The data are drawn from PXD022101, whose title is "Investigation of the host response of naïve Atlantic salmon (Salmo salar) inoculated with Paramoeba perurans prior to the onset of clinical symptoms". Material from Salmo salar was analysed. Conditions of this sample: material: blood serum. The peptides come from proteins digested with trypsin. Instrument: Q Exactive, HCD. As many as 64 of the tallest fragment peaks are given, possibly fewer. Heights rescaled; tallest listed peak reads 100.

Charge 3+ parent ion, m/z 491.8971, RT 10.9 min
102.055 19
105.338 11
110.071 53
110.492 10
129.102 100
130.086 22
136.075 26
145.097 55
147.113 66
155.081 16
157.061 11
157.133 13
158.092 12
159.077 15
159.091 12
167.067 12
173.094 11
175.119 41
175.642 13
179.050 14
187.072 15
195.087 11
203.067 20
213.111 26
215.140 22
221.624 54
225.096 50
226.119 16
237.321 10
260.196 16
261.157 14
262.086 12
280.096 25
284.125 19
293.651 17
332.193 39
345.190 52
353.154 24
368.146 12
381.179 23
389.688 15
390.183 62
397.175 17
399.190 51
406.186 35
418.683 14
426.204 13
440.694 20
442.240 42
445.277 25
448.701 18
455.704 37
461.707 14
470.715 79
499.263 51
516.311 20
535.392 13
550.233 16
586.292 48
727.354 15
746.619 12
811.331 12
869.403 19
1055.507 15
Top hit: SHQAGSAGDM[Oxidation]ALANK, probability 99%
Calculated mass: 1472.6678 Da
Intensity explained: 31%
Bonds covered: 9 of 14
Protein's organism: Salmo salar
Measured neutral mass: 1472.669 Da
Marked peaks:
129.102  y1-H2O
147.113  y1
110.071  immonium H
225.096  b2
332.193  y3
406.186  b4-H2O
445.277  y4
353.154  b3
381.179  y7-NH3++
130.086  y1-NH3
516.311  y5
550.233  b6-H2O
389.688  y7++
261.157  y2
811.331  b9